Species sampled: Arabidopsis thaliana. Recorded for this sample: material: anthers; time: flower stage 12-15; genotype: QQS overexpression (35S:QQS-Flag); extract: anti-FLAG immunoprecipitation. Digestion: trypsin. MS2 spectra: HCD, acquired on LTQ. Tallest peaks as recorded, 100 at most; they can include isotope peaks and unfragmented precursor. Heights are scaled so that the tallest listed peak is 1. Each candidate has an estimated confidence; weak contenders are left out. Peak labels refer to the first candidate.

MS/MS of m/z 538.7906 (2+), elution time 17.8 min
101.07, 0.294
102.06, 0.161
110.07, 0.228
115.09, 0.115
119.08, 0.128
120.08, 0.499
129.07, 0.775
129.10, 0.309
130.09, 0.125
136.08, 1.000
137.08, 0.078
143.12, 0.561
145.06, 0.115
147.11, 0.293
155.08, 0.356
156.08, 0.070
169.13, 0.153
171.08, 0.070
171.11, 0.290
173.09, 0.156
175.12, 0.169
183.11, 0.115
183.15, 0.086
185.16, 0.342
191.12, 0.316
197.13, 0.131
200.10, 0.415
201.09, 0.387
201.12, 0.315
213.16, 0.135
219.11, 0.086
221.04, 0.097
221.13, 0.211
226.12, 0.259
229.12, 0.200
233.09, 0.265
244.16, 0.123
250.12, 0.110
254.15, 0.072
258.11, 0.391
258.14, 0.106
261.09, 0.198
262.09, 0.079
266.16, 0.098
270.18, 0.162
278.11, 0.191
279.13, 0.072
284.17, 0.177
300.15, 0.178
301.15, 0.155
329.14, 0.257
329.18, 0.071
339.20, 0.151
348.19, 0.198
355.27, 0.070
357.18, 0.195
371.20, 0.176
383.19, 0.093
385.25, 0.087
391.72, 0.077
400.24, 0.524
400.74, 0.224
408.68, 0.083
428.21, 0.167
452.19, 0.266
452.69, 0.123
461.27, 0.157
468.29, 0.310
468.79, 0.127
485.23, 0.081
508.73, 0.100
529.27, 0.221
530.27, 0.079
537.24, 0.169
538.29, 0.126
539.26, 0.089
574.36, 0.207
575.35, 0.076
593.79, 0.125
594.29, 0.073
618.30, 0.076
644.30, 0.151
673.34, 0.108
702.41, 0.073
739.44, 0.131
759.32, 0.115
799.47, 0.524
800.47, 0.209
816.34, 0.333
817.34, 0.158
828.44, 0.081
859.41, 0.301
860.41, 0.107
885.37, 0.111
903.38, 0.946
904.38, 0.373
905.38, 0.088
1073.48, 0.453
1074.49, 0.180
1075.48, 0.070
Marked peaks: immonium Q at 101.07, y1-H2O+ at 129.10, y1-NH3+ at 130.09, immonium Y at 136.08, immonium Y isotope at 137.08, y1+ at 147.11, a2+ at 250.12, b2-NH3+ at 261.09, b2+ at 278.11, y4+ at 348.19, y8-NH3++ at 391.72, y8++ at 400.24, y8++ isotope at 400.74, y5+ at 461.27, y6+ at 574.36, y7+ at 702.41, y8+ at 799.47, y8+ isotope at 800.47
Best match: YNPQIISGGK [confident, 99%]
Modifications: none
Molecular formula: C48H77N13O15
Monoisotopic mass: 1075.5662 Da
Precursor error: +0.4 ppm
Explained intensity: 23%
Another precursor seems to contribute: AGAEVIGISGDDSASHK (3+, m/z 538.60): b2+ at 129.07, b3+ at 200.10, y2+ at 284.17, b4+ at 329.14, y3+ at 371.20, b5+ at 428.21, y5+ at 529.27, y6+ at 644.30, y7+ at 759.32, y9+ at 903.38, y11+ at 1073.48